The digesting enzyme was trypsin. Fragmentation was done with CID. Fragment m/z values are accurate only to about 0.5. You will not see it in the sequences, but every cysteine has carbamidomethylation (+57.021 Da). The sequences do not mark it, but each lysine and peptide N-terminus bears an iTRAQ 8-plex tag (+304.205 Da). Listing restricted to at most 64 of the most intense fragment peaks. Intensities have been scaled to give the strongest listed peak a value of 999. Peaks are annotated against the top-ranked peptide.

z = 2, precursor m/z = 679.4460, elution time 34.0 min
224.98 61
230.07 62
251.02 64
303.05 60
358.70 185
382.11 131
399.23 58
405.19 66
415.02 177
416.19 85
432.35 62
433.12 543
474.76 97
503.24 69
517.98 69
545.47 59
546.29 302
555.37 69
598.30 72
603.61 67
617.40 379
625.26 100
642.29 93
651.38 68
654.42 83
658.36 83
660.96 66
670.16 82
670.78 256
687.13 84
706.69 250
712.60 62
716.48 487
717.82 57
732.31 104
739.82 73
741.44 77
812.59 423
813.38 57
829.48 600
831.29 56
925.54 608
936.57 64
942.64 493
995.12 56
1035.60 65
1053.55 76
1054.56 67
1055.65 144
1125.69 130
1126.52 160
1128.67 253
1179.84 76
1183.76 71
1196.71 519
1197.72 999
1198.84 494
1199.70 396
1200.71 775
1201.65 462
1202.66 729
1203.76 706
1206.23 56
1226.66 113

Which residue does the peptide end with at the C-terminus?
Arginine (R)

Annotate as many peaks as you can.
y2	303.05
y5	642.29
y6	741.44
y7	812.59
y8	925.54
b1	433.12
b2	546.29
b3	617.40
b4	716.48
b5	829.48
b6	942.64
b7	1055.65
b8	1183.76
y3-NH3	399.23
y5-NH3	625.26
a1	405.19
precursor-H2O 2+	670.16

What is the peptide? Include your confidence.
QIAVLLLQR [0.99]

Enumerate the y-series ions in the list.
y2, y5, y6, y7 and y8.